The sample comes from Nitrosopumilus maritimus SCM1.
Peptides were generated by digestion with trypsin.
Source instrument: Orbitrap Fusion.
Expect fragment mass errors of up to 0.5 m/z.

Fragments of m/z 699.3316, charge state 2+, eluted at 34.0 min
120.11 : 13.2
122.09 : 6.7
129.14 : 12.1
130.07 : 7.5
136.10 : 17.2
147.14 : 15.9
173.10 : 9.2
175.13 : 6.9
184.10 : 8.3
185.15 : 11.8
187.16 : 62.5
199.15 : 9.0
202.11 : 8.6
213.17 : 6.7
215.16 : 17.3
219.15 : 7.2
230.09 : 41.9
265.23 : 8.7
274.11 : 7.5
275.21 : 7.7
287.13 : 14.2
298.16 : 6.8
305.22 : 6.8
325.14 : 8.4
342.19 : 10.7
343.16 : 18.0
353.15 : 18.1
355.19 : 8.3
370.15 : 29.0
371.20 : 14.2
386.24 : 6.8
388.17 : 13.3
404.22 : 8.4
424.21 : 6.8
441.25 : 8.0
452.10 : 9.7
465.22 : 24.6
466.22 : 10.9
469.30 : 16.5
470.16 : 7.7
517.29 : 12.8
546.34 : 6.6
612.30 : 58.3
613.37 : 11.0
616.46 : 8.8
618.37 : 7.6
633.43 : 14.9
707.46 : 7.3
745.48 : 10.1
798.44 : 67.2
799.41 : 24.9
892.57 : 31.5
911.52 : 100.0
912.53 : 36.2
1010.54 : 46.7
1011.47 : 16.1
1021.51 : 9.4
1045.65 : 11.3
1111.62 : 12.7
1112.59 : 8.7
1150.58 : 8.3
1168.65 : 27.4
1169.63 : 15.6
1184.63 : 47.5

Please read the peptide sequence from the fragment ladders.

Taking the precursor at m/z 699.3316 with its charge of 2+, we get a neutral mass of 1396.649 Da.

y ladder, read from the C-terminal end, beginning with water plus a proton (19.018):
y1 147.14: +128.12 = K/Q
y3 305.22: +158.08 = possibly A + S, or G + T
y4 465.22: +160.00 = C(+57.02)
y5 612.30: +147.08 = F
y6 798.44: +186.14 = W
y7 911.52: +113.08 = L/I
y8 1010.54: +99.02 = V
y9 1111.62: +101.08 = T
y10 1168.65: +57.03 = G
From the last y ion up to MH+: 229.01 = possibly D + N, or K/Q + T

Take a proton (1.007) as the start and read the b series from the N-terminus:
b2 230.09: +229.08 = possibly D + N, or K/Q + T
b3 287.13: +57.04 = G
b4 388.17: +101.04 = T

Result: {229.08}GTVLWFC[+57.0215]{158.08}(K/Q), incomplete where a mass is shown. Each L may be isoleucine.

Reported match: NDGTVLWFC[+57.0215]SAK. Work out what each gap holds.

The gap of 229.08 is ND, calculated 229.070.
The gap of 158.08 is SA, calculated 158.069.
Total: 1396.645 Da calculated, 1396.649 Da from the precursor.

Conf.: high, 99%
Fragment assignments: imm. F 120.11 | y1-H2O 129.14 | y1 147.14 | a2 202.11 | b2-NH3 213.17 | b2 230.09 | b3 287.13 | y3 305.22 | b4-H2O 370.15 | b4 388.17 | y4 465.22 | b5-H2O 469.30 | y5 612.30 | y5 isotope 613.37 | y6 798.44 | y6 isotope 799.41 | y7 911.52 | y7 isotope 912.53 | y8 1010.54 | y8 isotope 1011.47 | y9 1111.62 | y9 isotope 1112.59 | y10-H2O 1150.58 | y10 1168.65 | y10 isotope 1169.63